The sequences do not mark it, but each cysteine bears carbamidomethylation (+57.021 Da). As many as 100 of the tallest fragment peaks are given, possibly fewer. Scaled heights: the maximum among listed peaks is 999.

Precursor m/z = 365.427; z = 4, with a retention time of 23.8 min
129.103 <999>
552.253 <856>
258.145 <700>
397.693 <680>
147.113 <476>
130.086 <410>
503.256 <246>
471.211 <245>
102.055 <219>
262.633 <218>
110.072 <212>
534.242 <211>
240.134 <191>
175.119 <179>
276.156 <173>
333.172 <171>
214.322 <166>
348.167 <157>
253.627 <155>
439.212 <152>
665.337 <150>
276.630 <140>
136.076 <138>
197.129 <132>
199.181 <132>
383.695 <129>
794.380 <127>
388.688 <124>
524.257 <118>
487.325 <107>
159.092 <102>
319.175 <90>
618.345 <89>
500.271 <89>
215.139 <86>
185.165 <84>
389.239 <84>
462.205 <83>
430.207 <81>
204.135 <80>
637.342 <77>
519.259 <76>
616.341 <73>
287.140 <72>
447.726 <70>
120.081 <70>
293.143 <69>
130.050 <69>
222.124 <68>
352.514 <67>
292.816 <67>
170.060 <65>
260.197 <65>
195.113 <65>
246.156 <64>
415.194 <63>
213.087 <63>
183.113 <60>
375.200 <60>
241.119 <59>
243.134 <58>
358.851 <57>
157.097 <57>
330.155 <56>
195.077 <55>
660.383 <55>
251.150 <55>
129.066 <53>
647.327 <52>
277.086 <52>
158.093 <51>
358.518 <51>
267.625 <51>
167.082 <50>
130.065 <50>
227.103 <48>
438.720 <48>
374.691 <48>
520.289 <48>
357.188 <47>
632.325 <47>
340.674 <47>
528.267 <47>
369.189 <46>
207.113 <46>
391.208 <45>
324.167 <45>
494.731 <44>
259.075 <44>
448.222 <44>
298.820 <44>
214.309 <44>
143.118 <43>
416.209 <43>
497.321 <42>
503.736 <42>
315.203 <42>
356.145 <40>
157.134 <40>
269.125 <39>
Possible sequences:
#1 EREHLEM(ox)ELEK | very high, 99%
Modifications: oxidation on M7 | Intensity explained: 56% | Cleavages seen: 8 of 10 | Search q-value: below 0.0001 | Species: Homo sapiens
Fragment matches: 129.103 y1-H2O | 552.253 b4 | 258.145 y2-H2O | 397.693 b6²⁺ | 147.113 y1 | 130.086 y1-NH3 | 471.211 b7²⁺ | 102.055 a1 | 110.072 imm. H | 534.242 b4-H2O | 276.156 y2 | 333.172 b5²⁺ | 665.337 b5 | 276.630 b4²⁺ | 794.380 b6 | 388.688 b6-H2O²⁺ | 524.257 a4 | 500.271 y4-H2O | 215.139 LE-CO internal | 389.239 y3 | 462.205 b7-H2O²⁺ | 637.342 a5 | 415.194 b3 | 243.134 LE internal | 251.150 HL internal | 647.327 b5-H2O | 277.086 EM(ox) internal | 267.625 b4-H2O²⁺ | 324.167 b5-H2O²⁺ | 259.075 EM(ox)-H2O internal | 269.125 b2-NH3

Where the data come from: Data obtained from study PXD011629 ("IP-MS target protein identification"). The sample: material: SDS-PAGE gel band of immunoprecipitate; treatment: immunoprecipitation with monoclonal antibody; extract: antibody pull-down, in-gel digest. For digestion, trypsin was used. Fragmentation mode: HCD.